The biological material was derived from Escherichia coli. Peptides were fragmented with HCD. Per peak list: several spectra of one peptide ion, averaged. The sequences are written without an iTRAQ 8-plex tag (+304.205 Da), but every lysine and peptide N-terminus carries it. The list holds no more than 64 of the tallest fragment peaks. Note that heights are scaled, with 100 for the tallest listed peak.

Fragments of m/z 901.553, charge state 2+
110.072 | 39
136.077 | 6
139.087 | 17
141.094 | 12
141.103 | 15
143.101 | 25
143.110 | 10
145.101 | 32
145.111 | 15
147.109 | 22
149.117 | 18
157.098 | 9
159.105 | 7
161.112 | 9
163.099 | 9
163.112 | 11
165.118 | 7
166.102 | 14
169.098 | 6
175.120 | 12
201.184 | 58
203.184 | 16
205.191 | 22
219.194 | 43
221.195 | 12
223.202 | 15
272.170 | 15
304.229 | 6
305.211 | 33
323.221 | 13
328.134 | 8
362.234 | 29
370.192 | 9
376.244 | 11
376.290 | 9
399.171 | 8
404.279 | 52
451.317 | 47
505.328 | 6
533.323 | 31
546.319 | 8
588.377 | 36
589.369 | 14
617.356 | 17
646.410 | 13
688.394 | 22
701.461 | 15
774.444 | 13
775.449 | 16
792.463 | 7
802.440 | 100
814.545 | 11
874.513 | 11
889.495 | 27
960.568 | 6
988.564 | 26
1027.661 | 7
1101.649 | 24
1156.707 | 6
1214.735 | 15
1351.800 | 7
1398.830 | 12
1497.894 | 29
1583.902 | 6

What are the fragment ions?
451.317 -> y1 | 588.377 -> y2 | 701.461 -> y3 | 814.545 -> y4 | 1027.661 -> y6 | 1156.707 -> y7 | 1398.830 -> y9 | 404.279 -> b1 | 533.323 -> b2 | 646.410 -> b3 | 775.449 -> b4 | 889.495 -> b5 | 988.564 -> b6 | 1101.649 -> b7 | 1214.735 -> b8 | 1351.800 -> b9 | 376.290 -> a1 | 505.328 -> a2 | 960.568 -> a6 | 110.072 -> Imm-H | 305.211 -> cleaved tag

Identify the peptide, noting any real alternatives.
VELENVLLHK - 99%

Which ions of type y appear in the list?
y1, y2, y3, y4, y6, y7 and y9.

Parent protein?
Respiratory nitrate reductase 1 alpha chain (narG, P09152), residues 446 to 455.